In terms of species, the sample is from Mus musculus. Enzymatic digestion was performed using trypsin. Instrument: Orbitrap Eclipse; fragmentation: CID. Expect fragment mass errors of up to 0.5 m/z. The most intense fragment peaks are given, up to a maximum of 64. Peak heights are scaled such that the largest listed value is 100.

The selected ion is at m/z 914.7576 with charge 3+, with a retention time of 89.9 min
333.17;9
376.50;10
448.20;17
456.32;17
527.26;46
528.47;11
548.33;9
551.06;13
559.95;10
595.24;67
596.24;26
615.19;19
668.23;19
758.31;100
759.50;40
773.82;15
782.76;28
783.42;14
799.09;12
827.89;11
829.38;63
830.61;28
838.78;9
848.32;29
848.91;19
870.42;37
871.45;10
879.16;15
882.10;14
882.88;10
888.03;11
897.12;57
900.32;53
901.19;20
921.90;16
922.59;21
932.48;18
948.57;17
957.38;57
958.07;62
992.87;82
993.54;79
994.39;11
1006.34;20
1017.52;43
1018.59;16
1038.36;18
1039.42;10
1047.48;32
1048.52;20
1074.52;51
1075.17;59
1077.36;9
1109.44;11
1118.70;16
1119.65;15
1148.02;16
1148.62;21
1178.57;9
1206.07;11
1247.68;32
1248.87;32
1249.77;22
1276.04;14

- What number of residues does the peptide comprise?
  22 residues.

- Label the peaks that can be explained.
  {"y3": 333.17, "y4": 448.20, "y5": 595.24, "y6": 758.31, "y7": 829.38, "y8": 900.32, "y9": 1047.48, "y10": 1178.57, "b2": 456.32, "b3": 527.26, "b6": 870.42, "b7": 1017.52, "b8": 1118.70, "b9": 1247.68, "b12^2+": 782.76, "b13^2+": 848.32, "b14^2+": 921.90, "b15^2+": 957.38, "b16^2+": 992.87, "b17^2+": 1074.52, "b18^2+": 1148.02, "b12-H2O^2+": 773.82, "b15-H2O^2+": 948.57, "y5 13C": 596.24, "y6 13C": 759.50, "b6 13C": 871.45, "y8 13C": 901.19, "b7 13C": 1018.59, "y9 13C": 1048.52, "b8 13C": 1119.65}

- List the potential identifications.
  [TMT6plex]-ILAPDMFTESDDMFAAYFDSAR
Estimated probability: 0.99

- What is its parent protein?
  Serine/threonine-protein kinase PRP4 homolog (Prp4k, Q61136), residues 627 to 648; number of other genes with the same peptide: 1.